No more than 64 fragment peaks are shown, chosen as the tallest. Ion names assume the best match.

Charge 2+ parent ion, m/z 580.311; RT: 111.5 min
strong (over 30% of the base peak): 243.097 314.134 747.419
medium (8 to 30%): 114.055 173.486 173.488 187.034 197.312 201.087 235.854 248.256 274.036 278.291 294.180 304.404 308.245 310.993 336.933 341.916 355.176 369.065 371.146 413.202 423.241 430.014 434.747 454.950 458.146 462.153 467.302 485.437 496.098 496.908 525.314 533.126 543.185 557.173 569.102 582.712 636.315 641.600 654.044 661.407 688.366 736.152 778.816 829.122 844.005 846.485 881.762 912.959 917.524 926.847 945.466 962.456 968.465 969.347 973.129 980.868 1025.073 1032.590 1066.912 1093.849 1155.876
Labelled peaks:
y2 +FK	294.180
y6	747.419
y7 +V	846.485
y8 +A	917.524
b1 +[+42.0106]-A	114.055
b2 +E	243.097
b3 +A	314.134
b4 +V	413.202
internal-PAW	355.176
Proposed peptide: [+42.0106]-AEAVPAWVFK (99%)
Modified residues: acetylation on the N-terminus
Molecular formula: C57H82N12O14
Calculated monoisotopic mass: 1158.6073 Da
Matched intensity: 36%
Bond coverage: 5 of 9
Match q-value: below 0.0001
Source protein: Uncharacterized protein (CHLRE_12g499150v5, A0A2K3D3C9)
Position in protein: 2-11
Measured neutral mass: 1158.607 Da
Order not fixed by the main ion series: P5-V8, F9-K10

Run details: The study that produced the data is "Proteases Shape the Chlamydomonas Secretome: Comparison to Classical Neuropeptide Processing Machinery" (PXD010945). The sample comes from Chlamydomonas reinhardtii. Soluble secretome of mating Chlamydomonas reinhardtii gametes (plus and minus mixed) was analysed to find proteases and cleaved extracellular matrix proteins such as pherophorins. Proteins were fractionated by SDS-PAGE gel slices and identified by LC-MS/MS. Runs are replicate secretome preparations without a comparison between conditions. Sample conditions: material: soluble secretome of mating gametes; extract: SDS-PAGE gel slice, tryptic digest. Peptides were produced with trypsin as the protease. Mass spectrometer: Orbitrap Fusion.